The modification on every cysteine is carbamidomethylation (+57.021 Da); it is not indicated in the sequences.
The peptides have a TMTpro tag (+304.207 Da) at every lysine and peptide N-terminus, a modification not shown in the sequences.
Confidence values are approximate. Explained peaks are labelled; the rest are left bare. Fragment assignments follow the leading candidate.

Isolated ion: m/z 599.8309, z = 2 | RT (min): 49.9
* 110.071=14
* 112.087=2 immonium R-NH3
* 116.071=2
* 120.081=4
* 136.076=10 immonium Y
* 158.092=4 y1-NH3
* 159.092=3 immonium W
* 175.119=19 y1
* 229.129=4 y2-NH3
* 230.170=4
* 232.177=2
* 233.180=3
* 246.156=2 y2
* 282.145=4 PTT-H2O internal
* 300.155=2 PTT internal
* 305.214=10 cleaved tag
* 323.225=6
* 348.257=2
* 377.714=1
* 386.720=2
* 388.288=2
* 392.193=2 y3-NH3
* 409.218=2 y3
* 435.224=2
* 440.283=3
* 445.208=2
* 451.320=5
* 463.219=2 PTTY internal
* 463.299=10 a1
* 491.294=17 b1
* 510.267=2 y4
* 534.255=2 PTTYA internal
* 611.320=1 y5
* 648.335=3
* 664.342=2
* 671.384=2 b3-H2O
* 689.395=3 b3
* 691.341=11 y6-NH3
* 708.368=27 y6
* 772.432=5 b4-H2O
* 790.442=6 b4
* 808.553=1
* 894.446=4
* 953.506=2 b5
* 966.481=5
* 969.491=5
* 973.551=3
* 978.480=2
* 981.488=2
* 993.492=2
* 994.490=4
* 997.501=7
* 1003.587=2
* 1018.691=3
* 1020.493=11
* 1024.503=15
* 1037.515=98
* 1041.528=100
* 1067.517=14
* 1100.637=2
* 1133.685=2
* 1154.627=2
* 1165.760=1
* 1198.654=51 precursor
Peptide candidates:
  WPTTYAR (0.99)
Modified residues: only the fixed ones
Mass error: +0.5 ppm
Bond coverage: 6 of 6
Source protein: Voltage-dependent P/Q-type calcium channel subunit alpha-1A (Cacna1a, P54282)
Location: 804-810
Residues whose order the peaks leave open: none

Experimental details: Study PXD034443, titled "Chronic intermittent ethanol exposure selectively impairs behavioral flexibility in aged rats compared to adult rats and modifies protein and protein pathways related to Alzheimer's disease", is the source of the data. organism=Rattus norvegicus. Sample conditions: material: hippocampus; time: aged (70 weeks old at start); tmt mix: ethanol gavage and water gavage rats; fraction: 12. Proteins were digested with trypsin. Source instrument: Q Exactive HF.